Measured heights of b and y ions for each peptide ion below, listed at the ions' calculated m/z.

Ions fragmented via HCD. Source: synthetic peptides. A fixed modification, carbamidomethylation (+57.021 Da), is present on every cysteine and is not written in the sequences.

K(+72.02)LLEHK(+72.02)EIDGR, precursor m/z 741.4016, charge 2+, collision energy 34
175.119 27 y1
232.140 100 y2
314.207 41 b2
347.167 16 y3
427.292 27 b3
460.251 18 y4
463.738 25 y7^2
528.259 4 y8^2
556.334 8 b4
584.801 27 y9^2
589.294 22 y5
641.344 17 y10^2
693.393 15 b5
789.410 37 y6
893.509 9 b6
926.469 60 y7
1022.552 12 b7
1055.512 52 y8
1135.636 7 b8
1168.596 61 y9
1250.663 27 b9
1281.680 9 y10

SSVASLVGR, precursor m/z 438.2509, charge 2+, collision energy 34
175.071 14 b2
175.119 33 y1
232.140 8 y2
274.140 8 b3
331.209 13 y3
345.177 1 b4
444.293 16 y4
531.325 62 y5
602.362 100 y6
701.430 26 y7
788.462 2 y8

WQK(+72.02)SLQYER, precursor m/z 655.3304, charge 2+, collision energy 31
175.119 40 y1
304.162 8 y2
315.145 25 b2
467.225 28 y3
498.261 16 y7^2
515.261 12 b3
562.291 7 y8^2
595.283 16 y4
602.293 6 b4
708.367 30 y5
715.377 1 b5
795.400 89 y6
995.516 100 y7
1123.574 21 y8
1135.542 2 b8

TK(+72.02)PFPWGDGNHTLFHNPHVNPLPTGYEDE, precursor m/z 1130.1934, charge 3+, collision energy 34
148.060 6 y1
200.116 1 b3^2
263.087 12 y2
302.171 85 b2
392.130 5 y3
399.224 12 b3
546.292 6 b4
555.193 3 y4
612.215 2 y5
713.262 4 y6
810.315 100 y7
923.399 5 y8
933.426 1 y16^2
961.453 10 b16^2
1001.473 2 b8
1009.979 3 b17^2
1020.452 23 y9
1078.508 1 b18^2
1109.022 2 y19^2
1128.043 1 b19^2
1134.495 11 y10
1194.554 5 y21^2
1233.563 1 y11
1280.578 5 y23^2
1309.596 1 b11
1370.622 9 y12
1373.618 1 y24^2
1422.144 8 y25^2
1467.675 15 y13
1544.205 5 y27^2
1581.718 3 y14
1718.777 3 y15
1865.845 2 y16
1921.898 1 b16
1978.929 1 y17

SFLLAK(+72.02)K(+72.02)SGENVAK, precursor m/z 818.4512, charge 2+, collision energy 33
147.113 13 y1
218.150 25 y2
235.108 100 b2
317.218 4 y3
348.192 76 b3
431.261 18 y4
461.276 11 b4
532.313 10 b5
552.798 7 y9^2
560.304 6 y5
588.317 3 y10^2
617.325 23 y6
704.357 60 y7
732.429 3 b6
904.473 59 y8
1104.589 53 y9
1175.627 78 y10
1288.711 26 y11
1401.795 8 y12

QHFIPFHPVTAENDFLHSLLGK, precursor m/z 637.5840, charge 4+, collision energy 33
147.113 40 y1
159.113 5 y3^2
204.134 73 y2
266.125 28 b2
317.218 37 y3
327.700 50 y6^2
384.242 13 y7^2
413.193 20 b3
430.302 23 y4
454.232 6 b7^2
457.777 15 y8^2
482.253 14 y13^3
517.334 70 y5
526.277 18 b4
547.626 15 y15^3
572.311 13 y10^2
593.313 14 y16^3
636.833 15 y11^2
642.335 13 y17^3
654.393 100 y6
672.351 15 y12^2
674.686 18 y18^3
722.875 57 y13^2
767.477 36 y7
770.398 13 b6
772.409 7 y14^2
820.936 55 y15^2
889.465 35 y16^2
907.457 12 b7
914.546 14 y8
1011.526 13 y18^2
1029.573 9 y9
1143.616 31 y10
1272.658 18 y11
1343.695 9 y12
1444.743 26 y13
1640.864 16 y15

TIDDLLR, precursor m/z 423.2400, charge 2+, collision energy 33
175.119 100 y1
215.139 9 b2
288.203 60 y2
330.166 2 b3
401.287 93 y3
445.193 20 b4

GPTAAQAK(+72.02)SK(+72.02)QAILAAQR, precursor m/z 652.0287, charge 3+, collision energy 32
155.081 15 b2
175.119 30 y1
256.129 11 b3
279.672 3 y5^2
303.178 12 y2
327.166 14 b4
336.214 1 y6^2
374.215 27 y3
398.203 12 b5
442.727 1 b9^2
445.252 55 y4
526.262 11 b6
535.819 1 y9^2
542.785 4 b10^2
558.336 100 y5
597.299 15 b7
606.815 2 b11^2
642.333 18 b12^2
671.420 69 y6
679.394 1 y11^2
742.457 73 y7
755.417 1 b14^2
797.415 41 b8
814.460 1 y14^2
870.516 26 y8
884.447 12 b9
890.484 1 b17^2
1070.632 2 y9
1084.563 4 b10
1157.664 7 y10
1212.622 3 b11
1283.659 7 b12